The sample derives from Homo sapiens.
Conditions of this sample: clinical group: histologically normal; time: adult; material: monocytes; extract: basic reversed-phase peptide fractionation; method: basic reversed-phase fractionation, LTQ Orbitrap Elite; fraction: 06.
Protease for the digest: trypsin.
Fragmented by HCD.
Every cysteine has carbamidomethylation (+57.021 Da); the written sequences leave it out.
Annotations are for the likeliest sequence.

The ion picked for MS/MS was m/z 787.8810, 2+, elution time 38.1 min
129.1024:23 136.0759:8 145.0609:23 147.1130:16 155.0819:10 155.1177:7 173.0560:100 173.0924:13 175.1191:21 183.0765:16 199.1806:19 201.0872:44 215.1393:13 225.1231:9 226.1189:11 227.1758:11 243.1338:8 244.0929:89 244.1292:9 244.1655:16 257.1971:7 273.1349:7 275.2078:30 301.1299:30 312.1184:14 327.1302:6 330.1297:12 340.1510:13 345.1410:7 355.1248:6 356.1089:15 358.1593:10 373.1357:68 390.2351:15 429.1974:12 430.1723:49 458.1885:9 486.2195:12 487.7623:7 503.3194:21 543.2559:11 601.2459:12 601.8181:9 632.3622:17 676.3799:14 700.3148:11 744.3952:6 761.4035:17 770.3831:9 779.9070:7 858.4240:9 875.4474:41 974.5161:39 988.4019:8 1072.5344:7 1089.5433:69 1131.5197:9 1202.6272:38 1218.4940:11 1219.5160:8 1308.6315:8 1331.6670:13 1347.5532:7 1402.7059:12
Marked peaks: 147.1130 y(1) +K | 275.2078 y(2) +K | 390.2351 y(3) +D | 503.3194 y(4) +L | 632.3622 y(5) +E | 761.4035 y(6) +E | 875.4474 y(7) +N | 974.5161 y(8) +V | 487.7623 y(8)^2 | 1089.5433 y(9) +D | 1202.6272 y(10) +L | 601.8181 y(10)^2 | 1331.6670 y(11) +E | 1402.7059 y(12) +A | 173.0560 b(1) +(+43.01)-E | 244.0929 b(2) +A | 373.1357 b(3) +E | 486.2195 b(4) +L | 601.2459 b(5) +D | 700.3148 b(6) +V | 129.1024 y(1)-H2O | 257.1971 y(2)-H2O | 858.4240 y(7)-NH3 | 355.1248 b(3)-H2O | 145.0609 a(1) | 345.1410 a(3) | 173.0924 int(AE-CO) | 183.0765 int(AE-H2O) | 201.0872 int(AE) | 215.1393 int(EL-CO) | 225.1231 int(EL-H2O) | 243.1338 int(EL) | 244.1292 int(DK) | 340.1510 int(ELD-H2O) | 358.1593 int(ELD) | 429.1974 int(AELD) | 458.1885 int(DVNE)
Interpretation: (+43.01)-EAELDVNEELDKK, probability 0.99
Chemical formula: C65H107N17O28
Theoretical neutral mass: 1573.7471 Da
Bonds covered: 12 of 12
Measured neutral mass: 1573.747 Da
Residues the ladder does not order: none